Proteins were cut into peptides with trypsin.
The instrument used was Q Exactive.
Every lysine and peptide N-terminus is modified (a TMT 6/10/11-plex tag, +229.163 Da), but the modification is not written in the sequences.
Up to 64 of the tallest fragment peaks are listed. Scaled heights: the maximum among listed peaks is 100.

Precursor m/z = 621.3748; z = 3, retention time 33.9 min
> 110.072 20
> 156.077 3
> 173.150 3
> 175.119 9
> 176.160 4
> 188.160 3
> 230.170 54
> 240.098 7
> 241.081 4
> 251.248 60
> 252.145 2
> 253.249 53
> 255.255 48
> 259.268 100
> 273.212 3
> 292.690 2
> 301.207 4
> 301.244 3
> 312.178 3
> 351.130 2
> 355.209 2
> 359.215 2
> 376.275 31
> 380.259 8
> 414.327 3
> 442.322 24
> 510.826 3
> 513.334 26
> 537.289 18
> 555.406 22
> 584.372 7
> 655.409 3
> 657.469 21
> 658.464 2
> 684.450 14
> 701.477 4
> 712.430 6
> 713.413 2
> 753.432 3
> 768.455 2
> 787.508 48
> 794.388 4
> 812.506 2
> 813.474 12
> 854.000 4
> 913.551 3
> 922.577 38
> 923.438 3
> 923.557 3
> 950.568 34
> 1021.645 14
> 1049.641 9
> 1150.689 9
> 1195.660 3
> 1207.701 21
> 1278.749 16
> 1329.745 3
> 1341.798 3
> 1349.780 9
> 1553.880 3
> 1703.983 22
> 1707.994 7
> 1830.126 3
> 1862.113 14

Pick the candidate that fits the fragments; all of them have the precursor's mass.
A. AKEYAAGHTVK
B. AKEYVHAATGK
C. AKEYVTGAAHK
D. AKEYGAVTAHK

Choice C (AKEYVTGAAHK). Totals of matched b and y ions: 5 for A, 7 for B, 16 for C and 10 for D.

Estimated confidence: 0.99
Peak identities:
376.275	y1
513.334	y2
584.372	y3
292.690	y3^2
655.409	y4
712.430	y5
813.474	y6
301.207	b1
658.464	b2
787.508	b3
950.568	b4
1049.641	b5
1150.689	b6
1207.701	b7
1278.749	b8
1349.780	b9
273.212	a1
922.577	a4
1021.645	a5
1862.113	precursor
110.072	H immonium
230.170	intact tag
Probably co-isolated: VLLEQQEQEPQHR/3 at m/z 621.67, with y1 175.119, y2 312.178, b2 442.322, y4 537.289, b3 555.406, b4 684.450, y6 794.388, b5 812.506, y7 923.438